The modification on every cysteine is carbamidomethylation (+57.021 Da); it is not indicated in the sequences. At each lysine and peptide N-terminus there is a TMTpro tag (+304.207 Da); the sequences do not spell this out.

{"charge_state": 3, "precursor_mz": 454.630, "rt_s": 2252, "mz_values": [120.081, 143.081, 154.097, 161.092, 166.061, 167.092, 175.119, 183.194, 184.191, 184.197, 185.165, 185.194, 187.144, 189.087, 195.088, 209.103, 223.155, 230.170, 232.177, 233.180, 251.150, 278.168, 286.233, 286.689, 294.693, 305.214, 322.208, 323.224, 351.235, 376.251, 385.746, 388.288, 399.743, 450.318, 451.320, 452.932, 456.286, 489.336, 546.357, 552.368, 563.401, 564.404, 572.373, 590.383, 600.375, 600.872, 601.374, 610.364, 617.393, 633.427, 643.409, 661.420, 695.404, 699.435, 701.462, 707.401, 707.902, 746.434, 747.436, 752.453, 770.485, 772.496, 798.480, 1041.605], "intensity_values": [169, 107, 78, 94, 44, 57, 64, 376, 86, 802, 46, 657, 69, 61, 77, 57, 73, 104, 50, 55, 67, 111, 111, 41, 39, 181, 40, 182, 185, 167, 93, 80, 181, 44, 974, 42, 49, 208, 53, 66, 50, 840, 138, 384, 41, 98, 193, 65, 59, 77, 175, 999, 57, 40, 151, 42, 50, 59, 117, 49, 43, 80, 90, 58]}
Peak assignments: 451.32 [y1]; 564.40 [y2]; 701.46 [y3]; 351.24 [y3²⁺]; 772.50 [y4]; 376.25 [b1]; 489.34 [b2]; 590.38 [b3]; 661.42 [b4]; 798.48 [b5]; 399.74 [b5²⁺]; 456.29 [b6²⁺]; 572.37 [b3-H2O]; 643.41 [b4-H2O]; 633.43 [a4]; 770.49 [a5]; 209.10 [internal AH]; 223.16 [internal HL-CO]; 251.15 [internal HL]; 305.21 [intact tag]
Possible identities:
#1 ALTAHLK	0.99
Modifications: only the fixed ones; Chemical formula: C50[13C]14H110N12[15N]4O15; Backbone bonds with an ion: 6 of 6; Protein: Monofunctional C1-tetrahydrofolate synthase, mitochondrial (Mthfd1l, Q3V3R1); Measured neutral mass: 1360.868 Da; Cleavage: one end was not made by the enzyme

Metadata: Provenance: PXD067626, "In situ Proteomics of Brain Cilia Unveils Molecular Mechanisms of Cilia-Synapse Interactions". The material is from Mus musculus. Sample details: extract: streptavidin-enriched biotinylated proteins; fraction: fraction 10. Cleavage enzyme: trypsin. Fragmentation = HCD.